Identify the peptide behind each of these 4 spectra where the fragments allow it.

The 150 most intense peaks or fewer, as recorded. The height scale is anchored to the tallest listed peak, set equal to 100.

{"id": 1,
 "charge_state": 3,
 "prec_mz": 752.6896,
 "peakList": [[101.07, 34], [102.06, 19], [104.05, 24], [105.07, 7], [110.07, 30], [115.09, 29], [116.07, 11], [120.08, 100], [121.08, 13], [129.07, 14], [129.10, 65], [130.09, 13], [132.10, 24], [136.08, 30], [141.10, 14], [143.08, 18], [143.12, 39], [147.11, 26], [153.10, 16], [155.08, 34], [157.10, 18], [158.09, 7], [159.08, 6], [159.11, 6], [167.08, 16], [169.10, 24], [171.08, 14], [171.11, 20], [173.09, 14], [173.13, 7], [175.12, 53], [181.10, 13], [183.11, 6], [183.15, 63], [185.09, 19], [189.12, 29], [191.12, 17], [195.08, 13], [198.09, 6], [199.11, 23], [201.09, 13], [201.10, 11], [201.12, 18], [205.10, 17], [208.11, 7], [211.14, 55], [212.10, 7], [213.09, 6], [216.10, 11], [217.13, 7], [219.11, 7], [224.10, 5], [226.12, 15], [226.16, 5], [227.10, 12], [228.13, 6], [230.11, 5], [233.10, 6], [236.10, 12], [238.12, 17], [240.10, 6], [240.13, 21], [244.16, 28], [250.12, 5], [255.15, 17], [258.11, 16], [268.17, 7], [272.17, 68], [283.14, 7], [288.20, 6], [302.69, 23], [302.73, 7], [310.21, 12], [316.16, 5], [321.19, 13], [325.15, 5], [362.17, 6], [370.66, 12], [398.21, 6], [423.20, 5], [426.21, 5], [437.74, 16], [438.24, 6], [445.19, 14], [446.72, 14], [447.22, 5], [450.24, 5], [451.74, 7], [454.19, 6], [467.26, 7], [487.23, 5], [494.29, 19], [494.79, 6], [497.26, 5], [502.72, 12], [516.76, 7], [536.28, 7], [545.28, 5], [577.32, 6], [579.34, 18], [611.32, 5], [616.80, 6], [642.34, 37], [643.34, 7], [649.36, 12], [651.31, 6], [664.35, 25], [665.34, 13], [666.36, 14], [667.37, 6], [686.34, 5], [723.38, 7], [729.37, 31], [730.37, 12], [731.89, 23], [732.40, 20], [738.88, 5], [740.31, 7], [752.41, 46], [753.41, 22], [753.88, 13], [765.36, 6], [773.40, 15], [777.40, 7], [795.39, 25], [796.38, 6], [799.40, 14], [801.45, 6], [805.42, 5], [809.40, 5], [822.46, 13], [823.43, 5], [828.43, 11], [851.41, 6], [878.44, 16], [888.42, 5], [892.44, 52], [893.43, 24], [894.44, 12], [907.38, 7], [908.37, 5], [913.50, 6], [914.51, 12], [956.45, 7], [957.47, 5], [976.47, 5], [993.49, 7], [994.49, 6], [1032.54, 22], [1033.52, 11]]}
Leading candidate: APQGLS[Phospho]ISSPIMTPMSGTFPR as its M+1 isotope
Estimated confidence: 85%
Alternative assignments: anything else, probability 15%
Molecular formula: C95H156N25O32PS2; Cleavages seen: 9 of 20
Fragment matches:
| m/z | ion |
|---|---|
| 101.07 | immonium Q |
| 104.05 | immonium M |
| 120.08 | immonium F |
| 121.08 | immonium F isotope |
| 141.10 | a2+ |
| 158.09 | y1-NH3+ |
| 169.10 | b2+ |
| 175.12 | y1+ |
| 255.15 | y2-NH3+ |
| 272.17 | y2+ |
| 283.14 | internal-PQG |
| 446.72 | y8++ |
| 447.22 | y8++ isotope |
| 450.24 | b5-NH3+ |
| 467.26 | b5+ |
| 536.28 | b6-H3PO4+ |
| 577.32 | y5+ |
| 649.36 | b7-H3PO4+ |
| 664.35 | y6+ |
| 795.39 | y7+ |
| 823.43 | b9-H3PO4+ |
| 892.44 | y8+ |
| 893.43 | y8+ isotope |
| 894.44 | y8+ 2nd isotope |
| 976.47 | y9-NH3+ |
| 993.49 | y9+ |

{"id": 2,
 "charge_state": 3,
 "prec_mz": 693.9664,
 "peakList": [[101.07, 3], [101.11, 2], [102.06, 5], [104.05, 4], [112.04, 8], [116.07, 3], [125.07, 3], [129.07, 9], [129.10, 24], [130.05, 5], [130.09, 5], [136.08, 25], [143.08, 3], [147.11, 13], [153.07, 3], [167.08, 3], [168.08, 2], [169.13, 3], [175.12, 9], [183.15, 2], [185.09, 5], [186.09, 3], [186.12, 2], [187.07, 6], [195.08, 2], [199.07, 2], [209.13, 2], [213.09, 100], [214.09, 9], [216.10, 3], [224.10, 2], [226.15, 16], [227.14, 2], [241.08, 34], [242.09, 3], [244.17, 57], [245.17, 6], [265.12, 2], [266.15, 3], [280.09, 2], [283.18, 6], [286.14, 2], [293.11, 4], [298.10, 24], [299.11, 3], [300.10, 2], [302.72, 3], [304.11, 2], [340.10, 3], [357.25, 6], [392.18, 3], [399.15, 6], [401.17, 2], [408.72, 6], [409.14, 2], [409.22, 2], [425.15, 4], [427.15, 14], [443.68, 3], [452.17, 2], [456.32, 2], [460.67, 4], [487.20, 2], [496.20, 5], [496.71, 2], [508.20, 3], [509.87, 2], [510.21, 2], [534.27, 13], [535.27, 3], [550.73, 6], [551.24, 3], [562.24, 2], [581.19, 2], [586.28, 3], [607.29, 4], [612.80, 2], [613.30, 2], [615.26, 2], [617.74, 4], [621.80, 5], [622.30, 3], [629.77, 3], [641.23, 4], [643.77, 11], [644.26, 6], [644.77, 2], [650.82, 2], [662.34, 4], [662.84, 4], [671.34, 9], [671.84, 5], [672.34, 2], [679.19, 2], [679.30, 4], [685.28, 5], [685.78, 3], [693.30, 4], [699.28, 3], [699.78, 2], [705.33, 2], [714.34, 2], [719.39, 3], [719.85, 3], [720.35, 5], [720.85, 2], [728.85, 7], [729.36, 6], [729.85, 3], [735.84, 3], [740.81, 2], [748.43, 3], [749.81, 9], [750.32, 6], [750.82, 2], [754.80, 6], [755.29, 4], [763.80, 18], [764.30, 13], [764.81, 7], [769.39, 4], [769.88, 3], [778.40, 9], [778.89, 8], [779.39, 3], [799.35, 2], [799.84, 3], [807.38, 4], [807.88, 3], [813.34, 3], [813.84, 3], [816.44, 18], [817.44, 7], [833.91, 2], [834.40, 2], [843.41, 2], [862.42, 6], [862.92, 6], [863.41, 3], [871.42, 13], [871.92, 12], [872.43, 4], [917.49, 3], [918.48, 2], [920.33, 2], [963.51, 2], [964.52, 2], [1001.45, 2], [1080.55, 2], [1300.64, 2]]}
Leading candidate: [Gln->pyro-Glu]-QGM[Oxidation]TS[Phospho]PVGYYTPGKPFDR
Estimated confidence: 50%
Alternative assignments: [Gln->pyro-Glu]-QGM[Oxidation]TSPVGY[Phospho]YTPGKPFDR, probability 10%; [Gln->pyro-Glu]-QGM[Oxidation]TSPVGYY[Phospho]TPGKPFDR, probability 10%; [Gln->pyro-Glu]-QGM[Oxidation]T[Phospho]SPVGYYTPGKPFDR, probability 10%; anything else, probability 20%
The site of the modification is ambiguous.
Fragment matches for the leading candidate:
| m/z | ion |
|---|---|
| 101.07 | immonium Q |
| 101.11 | immonium K |
| 104.05 | immonium M |
| 112.04 | b1+ |
| 136.08 | immonium Y |
| 175.12 | y1+ |
| 408.72 | y7++ |
| 409.22 | y7++ isotope |
| 534.27 | y4+ |
| 535.27 | y4+ isotope |
| 650.82 | y11++ |
| 813.34 | b15-H2O++ |
| 813.84 | b15-H2O++ isotope |
| 816.44 | y7+ |
| 817.44 | y7+ isotope |
| 917.49 | y8+ |
| 1080.55 | y9+ |
| 1300.64 | y11+ |

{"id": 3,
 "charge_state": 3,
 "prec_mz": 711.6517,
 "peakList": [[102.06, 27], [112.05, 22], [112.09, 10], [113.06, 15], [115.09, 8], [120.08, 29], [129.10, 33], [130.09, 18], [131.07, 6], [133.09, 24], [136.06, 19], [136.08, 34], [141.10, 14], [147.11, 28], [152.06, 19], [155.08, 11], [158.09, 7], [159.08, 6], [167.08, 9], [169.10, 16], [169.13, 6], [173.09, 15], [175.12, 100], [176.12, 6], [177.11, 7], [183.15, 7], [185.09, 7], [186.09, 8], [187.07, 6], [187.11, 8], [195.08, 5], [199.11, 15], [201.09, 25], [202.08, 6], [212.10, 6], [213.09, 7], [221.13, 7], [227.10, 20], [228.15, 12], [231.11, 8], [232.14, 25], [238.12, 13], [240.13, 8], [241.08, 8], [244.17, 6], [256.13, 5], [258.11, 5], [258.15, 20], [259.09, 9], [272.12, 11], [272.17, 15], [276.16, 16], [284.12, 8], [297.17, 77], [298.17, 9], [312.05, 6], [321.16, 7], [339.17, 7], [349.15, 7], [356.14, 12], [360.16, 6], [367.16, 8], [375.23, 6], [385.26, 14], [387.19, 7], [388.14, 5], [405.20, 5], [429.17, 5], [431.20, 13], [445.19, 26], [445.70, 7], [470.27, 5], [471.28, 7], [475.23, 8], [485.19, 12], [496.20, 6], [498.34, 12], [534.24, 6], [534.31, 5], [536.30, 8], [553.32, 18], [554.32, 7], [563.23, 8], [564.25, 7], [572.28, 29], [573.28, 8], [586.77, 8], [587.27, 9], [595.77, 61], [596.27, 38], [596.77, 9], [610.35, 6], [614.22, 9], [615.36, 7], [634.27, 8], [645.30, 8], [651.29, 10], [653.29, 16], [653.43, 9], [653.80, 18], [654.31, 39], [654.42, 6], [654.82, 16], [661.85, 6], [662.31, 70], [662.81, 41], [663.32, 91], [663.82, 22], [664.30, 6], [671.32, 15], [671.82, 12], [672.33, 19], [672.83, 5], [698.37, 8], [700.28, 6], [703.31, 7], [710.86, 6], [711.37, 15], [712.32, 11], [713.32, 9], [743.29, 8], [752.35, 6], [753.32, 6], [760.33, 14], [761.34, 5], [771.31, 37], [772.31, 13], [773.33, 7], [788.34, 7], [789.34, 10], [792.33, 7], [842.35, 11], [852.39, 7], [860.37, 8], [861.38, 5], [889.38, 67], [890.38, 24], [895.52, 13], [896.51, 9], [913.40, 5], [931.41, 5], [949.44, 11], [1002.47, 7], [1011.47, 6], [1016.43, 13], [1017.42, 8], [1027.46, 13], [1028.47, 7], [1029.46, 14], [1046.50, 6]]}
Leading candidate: EATTEGEAAAEAIPEEEEEK
Estimated confidence: 90%
Molecular formula: C87H137N21O41; Cleavages seen: 11 of 19
Fragment matches:
| m/z | ion |
|---|---|
| 102.06 | a1+ |
| 129.10 | y1-H2O+ |
| 130.09 | y1-NH3+ |
| 147.11 | y1+ |
| 173.09 | a2+ |
| 201.09 | b2+ |
| 258.15 | y2-H2O+ |
| 272.12 | internal-EAA |
| 276.16 | y2+ |
| 284.12 | b3-H2O+ |
| 356.14 | internal-PEE |
| 387.19 | y3-H2O+ |
| 388.14 | internal-EEE |
| 405.20 | y3+ |
| 445.19 | y7++ |
| 445.70 | y7++ isotope |
| 485.19 | internal-PEEE |
| 534.24 | y4+ |
| 664.30 | y12-NH3++ |
| 700.28 | b7-H2O+ |
| 761.34 | a8+ |
| 771.31 | b8-H2O+ |
| 772.31 | b8-H2O+ isotope |
| 789.34 | b8+ |
| 792.33 | y6+ |
| 842.35 | b9-H2O+ |
| 860.37 | b9+ |
| 861.38 | b9+ isotope |
| 889.38 | y7+ |
| 890.38 | y7+ isotope |
| 913.40 | b10-H2O+ |
| 931.41 | b10+ |
| 1002.47 | y8+ |

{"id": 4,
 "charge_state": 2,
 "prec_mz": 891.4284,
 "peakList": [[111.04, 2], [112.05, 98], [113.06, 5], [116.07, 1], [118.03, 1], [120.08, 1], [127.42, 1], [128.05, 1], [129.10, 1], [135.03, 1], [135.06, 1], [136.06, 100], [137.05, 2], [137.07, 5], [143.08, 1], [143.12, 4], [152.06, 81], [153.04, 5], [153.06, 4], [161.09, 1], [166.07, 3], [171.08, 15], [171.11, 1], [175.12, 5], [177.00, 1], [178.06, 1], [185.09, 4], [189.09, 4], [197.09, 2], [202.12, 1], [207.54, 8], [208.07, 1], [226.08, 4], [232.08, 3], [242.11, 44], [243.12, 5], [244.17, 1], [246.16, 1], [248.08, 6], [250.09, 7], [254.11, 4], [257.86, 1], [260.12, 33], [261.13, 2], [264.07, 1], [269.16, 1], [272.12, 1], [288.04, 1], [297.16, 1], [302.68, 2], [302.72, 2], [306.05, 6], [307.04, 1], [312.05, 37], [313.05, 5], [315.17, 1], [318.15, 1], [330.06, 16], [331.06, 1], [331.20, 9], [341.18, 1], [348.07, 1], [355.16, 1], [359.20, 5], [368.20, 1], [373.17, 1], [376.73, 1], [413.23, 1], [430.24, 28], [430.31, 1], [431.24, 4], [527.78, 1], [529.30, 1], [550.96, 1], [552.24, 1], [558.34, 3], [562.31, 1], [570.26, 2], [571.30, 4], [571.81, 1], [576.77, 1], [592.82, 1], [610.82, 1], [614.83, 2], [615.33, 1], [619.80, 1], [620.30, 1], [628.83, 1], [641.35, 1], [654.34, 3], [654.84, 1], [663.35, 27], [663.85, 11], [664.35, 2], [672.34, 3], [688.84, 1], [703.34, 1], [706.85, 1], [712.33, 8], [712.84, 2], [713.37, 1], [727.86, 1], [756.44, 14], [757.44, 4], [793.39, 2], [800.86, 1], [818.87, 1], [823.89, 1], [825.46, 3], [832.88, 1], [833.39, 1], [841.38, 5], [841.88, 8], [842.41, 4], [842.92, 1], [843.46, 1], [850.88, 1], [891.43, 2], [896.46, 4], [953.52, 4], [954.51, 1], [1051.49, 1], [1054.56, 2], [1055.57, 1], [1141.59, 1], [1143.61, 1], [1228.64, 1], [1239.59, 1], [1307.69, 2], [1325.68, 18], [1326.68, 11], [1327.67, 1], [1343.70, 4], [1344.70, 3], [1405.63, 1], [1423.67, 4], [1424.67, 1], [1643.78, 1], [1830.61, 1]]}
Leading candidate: TSAVPSSTGAS[Phospho]PTKPSAR
Estimated confidence: 90%
Alternative assignments: TSAVPSST[Phospho]GASPTKPSAR, probability 10%
The site of the modification is ambiguous.
Molecular formula: C70H121N22O30P; Cleavages seen: 11 of 17
Fragment matches for the leading candidate:
| m/z | ion |
|---|---|
| 161.09 | a2+ |
| 171.08 | b2-H2O+ |
| 175.12 | y1+ |
| 189.09 | b2+ |
| 242.11 | b3-H2O+ |
| 243.12 | b3-H2O+ isotope |
| 246.16 | y2+ |
| 254.11 | internal-PSS-H2O |
| 260.12 | b3+ |
| 261.13 | b3+ isotope |
| 272.12 | internal-PSS |
| 331.20 | a4+ |
| 341.18 | b4-H2O+ |
| 359.20 | b4+ |
| 373.17 | internal-PSST |
| 430.24 | y4+ |
| 431.24 | y4+ isotope |
| 527.78 | y11-H3PO4++ |
| 558.34 | y5+ |
| 571.30 | y12-H3PO4++ |
| 571.81 | y12-H3PO4++ isotope |
| 576.77 | y11++ |
| 614.83 | y13-H3PO4++ |
| 615.33 | y13-H3PO4++ isotope |
| 620.30 | y12++ |
| 663.35 | y14-H3PO4++ |
| 663.85 | y14-H3PO4++ isotope |
| 664.35 | y14-H3PO4++ 2nd isotope |
| 703.34 | y14-H2O++ |
| 712.33 | y14++ |
| 712.84 | y14++ isotope |
| 756.44 | y7+ |
| 757.44 | y7+ isotope |
| 825.46 | y8-H3PO4+ |
| 891.43 | parent++ |
| 953.52 | y10-H3PO4+ |
| 1051.49 | y10+ |
| 1054.56 | y11-H3PO4+ |
| 1055.57 | y11-H3PO4+ isotope |
| 1141.59 | y12-H3PO4+ |
| 1228.64 | y13-H3PO4+ |
| 1239.59 | y12+ |
| 1325.68 | y14-H3PO4+ |
| 1326.68 | y14-H3PO4+ isotope |
| 1327.67 | y14-H3PO4+ 2nd isotope |
| 1423.67 | y14+ |
| 1424.67 | y14+ isotope |

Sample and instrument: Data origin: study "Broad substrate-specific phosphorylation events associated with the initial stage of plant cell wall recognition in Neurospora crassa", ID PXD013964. The biological source of the sample is Neurospora crassa. Peptides were generated by digestion with trypsin. The mass spectrometer was Q Exactive.